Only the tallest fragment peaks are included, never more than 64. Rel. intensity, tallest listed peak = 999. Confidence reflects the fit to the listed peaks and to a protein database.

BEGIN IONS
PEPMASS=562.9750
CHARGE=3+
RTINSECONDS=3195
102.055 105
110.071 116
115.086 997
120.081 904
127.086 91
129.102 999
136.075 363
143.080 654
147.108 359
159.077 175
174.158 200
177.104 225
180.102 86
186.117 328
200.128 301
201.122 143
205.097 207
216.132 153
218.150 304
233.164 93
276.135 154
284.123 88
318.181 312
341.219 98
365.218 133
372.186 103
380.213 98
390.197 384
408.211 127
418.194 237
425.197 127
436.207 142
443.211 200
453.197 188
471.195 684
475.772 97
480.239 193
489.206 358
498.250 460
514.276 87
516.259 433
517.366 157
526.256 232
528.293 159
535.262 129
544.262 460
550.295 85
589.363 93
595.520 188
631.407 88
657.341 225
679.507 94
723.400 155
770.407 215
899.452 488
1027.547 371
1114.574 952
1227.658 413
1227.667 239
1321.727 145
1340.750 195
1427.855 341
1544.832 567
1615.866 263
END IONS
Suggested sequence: AAGFLLSKELEYFAK (prob. 99%)
Mods: none; Explained intensity: 49%; Residues whose order the peaks leave open: G3-F4, L10-Y12, A14-K15
Ion assignments: 129.10 = y(1)-18, 115.09 = a(2), 1114.57 = y(9), 120.08 = F immonium, 143.08 = b(2), 1544.83 = y(13), 899.45 = y(7), 1227.66 = y(10), 1027.55 = y(8), 136.08 = Y immonium, 318.18 = int(GFL), 218.15 = y(2), 1615.87 = y(14), 770.41 = y(6), 1340.75 = y(11), 276.14 = int(AGF), 201.12 = y(2)-17, 365.22 = y(3), 102.06 = E immonium, 514.28 = y(8)(2+)

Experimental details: The peptides result from digestion with trypsin.